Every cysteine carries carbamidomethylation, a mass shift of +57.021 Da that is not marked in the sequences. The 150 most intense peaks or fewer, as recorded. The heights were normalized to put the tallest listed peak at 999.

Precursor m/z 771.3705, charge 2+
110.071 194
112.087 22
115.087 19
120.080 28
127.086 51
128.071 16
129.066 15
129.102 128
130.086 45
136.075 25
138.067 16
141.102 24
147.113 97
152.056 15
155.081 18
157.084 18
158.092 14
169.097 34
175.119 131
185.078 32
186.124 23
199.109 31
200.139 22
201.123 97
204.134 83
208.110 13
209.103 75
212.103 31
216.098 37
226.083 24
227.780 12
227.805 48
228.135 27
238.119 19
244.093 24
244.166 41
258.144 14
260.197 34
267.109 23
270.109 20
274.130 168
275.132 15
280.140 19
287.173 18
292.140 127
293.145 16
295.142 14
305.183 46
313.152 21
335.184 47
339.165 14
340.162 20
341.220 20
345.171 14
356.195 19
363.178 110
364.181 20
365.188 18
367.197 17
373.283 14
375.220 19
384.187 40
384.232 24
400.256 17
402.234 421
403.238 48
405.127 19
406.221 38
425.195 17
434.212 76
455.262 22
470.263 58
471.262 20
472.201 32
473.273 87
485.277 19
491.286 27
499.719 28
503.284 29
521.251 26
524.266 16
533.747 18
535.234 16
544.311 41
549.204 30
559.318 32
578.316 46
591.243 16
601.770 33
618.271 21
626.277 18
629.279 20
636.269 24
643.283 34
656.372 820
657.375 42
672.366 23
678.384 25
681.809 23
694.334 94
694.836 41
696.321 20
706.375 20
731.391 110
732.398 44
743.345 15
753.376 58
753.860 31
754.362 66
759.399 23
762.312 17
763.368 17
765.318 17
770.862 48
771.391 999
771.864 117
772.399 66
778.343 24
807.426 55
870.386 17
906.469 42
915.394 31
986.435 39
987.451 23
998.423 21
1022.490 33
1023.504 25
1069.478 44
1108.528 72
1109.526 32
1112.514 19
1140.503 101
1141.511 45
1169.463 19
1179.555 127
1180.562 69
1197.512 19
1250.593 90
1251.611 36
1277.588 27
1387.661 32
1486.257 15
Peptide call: GPHAASDFSQAAPTGK [confident, 99%]
Error: -0.4 ppm
Share of listed intensity explained: 42%
Cleavages seen: 14 of 15
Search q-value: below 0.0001
Protein match: Melanoma-associated antigen D1 (Maged1, Q9QYH6)
Residues: 123-138
Species: Mus musculus
Precursor neutral mass: 1540.726 Da
Fragment assignments: 402.234 [y4]; 110.071 [immonium H]; 274.130 [b3-H2O]; 129.102 [y1-H2O]; 292.140 [b3]; 1179.555 [y12]; 363.178 [b4]; 1140.503 [b12]; 147.113 [y1]; 694.334 [y14²⁺]; 1250.593 [y13]; 473.273 [y5]; 204.134 [y2]; 434.212 [b5]; 209.103 [int. HA]; 1108.528 [y11]; 1180.562 [y12 M+1]; 127.086 [a2]; 403.238 [y4 M+1]; 335.184 [a4]; 305.183 [y3]; 1141.511 [b12 M+1]; 130.086 [y1-NH3]; 1069.478 [b11]; 906.469 [y9]; 694.836 [y14²⁺ M+1]; 544.311 [y6]; 406.221 [a5]; 216.098 [int. SQ]; 169.097 [int. AP]; 1109.526 [y11 M+1]; 1387.661 [y14]; 199.109 [int. PT]; 120.080 [immonium F]; 499.719 [b10²⁺]; 521.251 [b6]; 636.269 [b7]; 141.102 [int. AP-CO]; 672.366 [y7]; 759.399 [y8]; 186.124 [y2-H2O]; 455.262 [y5-H2O]; 618.271 [b7-H2O]; 998.423 [b10]; 364.181 [b4 M+1]; 280.140 [int. HAA]; 1112.514 [a12]; 287.173 [y3-H2O]; 155.081 [b2]; 535.234 [b11²⁺]; 293.145 [b3 M+1]; 275.132 [b3-H2O M+1]; 345.171 [b4-H2O]

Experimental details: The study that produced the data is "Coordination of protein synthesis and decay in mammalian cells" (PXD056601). The sample analysed here came from Mus musculus. Digestion enzyme: trypsin. Tandem mass spectra were obtained on Orbitrap Exploris 480 by means of HCD fragmentation.